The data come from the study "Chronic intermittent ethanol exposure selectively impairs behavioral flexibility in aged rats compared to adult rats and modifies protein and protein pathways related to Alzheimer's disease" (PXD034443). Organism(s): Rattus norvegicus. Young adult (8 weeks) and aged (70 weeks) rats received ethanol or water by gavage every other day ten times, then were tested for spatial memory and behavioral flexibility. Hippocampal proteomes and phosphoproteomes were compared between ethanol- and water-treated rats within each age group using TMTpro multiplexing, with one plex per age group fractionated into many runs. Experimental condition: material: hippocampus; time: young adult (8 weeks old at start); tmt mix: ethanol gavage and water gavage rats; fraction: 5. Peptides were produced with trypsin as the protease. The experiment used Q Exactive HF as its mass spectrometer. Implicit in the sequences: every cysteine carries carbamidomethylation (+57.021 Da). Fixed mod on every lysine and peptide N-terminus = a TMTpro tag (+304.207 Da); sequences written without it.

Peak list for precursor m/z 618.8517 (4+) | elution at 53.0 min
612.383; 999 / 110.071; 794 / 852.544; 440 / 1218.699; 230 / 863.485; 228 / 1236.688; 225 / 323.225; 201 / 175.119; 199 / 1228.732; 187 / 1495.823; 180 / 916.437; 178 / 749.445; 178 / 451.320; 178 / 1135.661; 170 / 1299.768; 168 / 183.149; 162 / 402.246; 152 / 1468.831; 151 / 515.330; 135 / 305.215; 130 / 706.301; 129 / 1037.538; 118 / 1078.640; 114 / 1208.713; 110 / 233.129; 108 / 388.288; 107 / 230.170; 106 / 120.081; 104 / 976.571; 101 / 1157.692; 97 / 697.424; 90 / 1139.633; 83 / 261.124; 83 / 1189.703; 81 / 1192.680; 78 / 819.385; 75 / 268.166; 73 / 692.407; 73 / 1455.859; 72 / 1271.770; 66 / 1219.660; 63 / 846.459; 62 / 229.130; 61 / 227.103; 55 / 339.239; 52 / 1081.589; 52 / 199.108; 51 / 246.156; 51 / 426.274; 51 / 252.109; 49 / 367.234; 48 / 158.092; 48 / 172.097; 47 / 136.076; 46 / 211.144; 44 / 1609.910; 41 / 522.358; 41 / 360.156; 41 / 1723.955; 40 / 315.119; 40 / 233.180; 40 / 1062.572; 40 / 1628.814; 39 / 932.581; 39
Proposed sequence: KDPEGTPYINHPIGVAR [0.99]
Calculated mass: 2471.3782 Da
Intensity explained: 60%
Backbone bonds with an ion: 12 of 16
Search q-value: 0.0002
From protein: Guanosine-3',5'-bis(diphosphate) 3'-pyrophosphohydrolase MESH1 (Hddc3, A6JCA5)
Protein positions: 25-41
Protein's organism: Rattus norvegicus
Residues whose order the peaks leave open: K1-D2, P3-E4, T6-P7, G14-V15
Marked peaks:
110.071: imm H
136.076: imm Y
158.092: y1-NH3+
175.119: y1+
183.149: int(PI-CO)
199.108: int(TP)
211.144: int(PI)
227.103: int(PE)
229.130: y2-NH3+
233.129: int(PY-CO)
246.156: y2+
252.109: int(NH)
261.124: int(PY)
268.166: int(PIG)
305.215: intact tag
367.234: int(PIGV)
402.246: y4+
515.330: y5+
612.383: y6+
749.445: y7+
846.459: y8-NH3+
852.544: b2+
863.485: y8+
976.571: y9+
1078.640: b4+
1135.661: b5+
1139.633: y10+
1218.699: b6-H2O+
1609.910: b9+
1723.955: b10+